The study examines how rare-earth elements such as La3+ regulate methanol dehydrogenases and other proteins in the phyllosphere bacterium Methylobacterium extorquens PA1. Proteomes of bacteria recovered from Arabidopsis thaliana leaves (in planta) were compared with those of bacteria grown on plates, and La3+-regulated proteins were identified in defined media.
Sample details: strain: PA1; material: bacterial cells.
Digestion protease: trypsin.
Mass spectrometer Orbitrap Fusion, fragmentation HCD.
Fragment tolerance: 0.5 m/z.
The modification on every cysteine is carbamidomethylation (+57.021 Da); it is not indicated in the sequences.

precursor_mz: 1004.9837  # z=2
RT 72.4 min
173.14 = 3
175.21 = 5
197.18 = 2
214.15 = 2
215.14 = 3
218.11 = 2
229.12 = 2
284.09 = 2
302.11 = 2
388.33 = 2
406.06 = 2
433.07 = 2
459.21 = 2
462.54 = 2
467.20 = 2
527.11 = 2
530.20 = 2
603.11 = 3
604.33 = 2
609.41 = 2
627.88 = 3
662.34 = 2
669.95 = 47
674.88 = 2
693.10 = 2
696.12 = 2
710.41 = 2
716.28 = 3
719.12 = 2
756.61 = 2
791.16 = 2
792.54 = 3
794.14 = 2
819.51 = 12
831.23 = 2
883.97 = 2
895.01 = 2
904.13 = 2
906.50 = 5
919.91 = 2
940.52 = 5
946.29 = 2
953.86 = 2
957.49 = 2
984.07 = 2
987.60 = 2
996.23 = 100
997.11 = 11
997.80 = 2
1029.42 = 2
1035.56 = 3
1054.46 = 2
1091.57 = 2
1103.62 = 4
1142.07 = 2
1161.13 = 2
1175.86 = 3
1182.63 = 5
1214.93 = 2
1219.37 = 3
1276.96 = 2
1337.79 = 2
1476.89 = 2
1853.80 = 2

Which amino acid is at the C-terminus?
It is arginine (R).

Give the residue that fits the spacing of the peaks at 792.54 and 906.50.
A difference of 113.96 is observed; it matches asparagine (N), residue mass 114.04.

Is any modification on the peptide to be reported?
The answer is no.

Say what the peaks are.
175.21 (y1); 792.54 (y7); 906.50 (y8); 1035.56 (y9); 1182.63 (y10); 669.95 (y11(2+)); 819.51 (y14(2+)); 883.97 (y15(2+)); 940.52 (y16(2+)); 1103.62 (b9); 674.88 (b11(2+)); 1476.89 (b13); 215.14 (a2); 996.23 (parent-H2O(2+))

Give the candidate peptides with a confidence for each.
1. EIELADRFENMGAQMVR, near certain

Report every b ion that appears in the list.
b9, b11 and b13.

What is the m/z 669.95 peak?
The peak at m/z 669.95 comes from y11(2+), that is, the last 11 residues (RFENMGAQMVR), charge 2+.

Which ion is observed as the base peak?
The annotation at m/z 996.23 is parent-H2O(2+), which stands for the whole peptide after loss of water.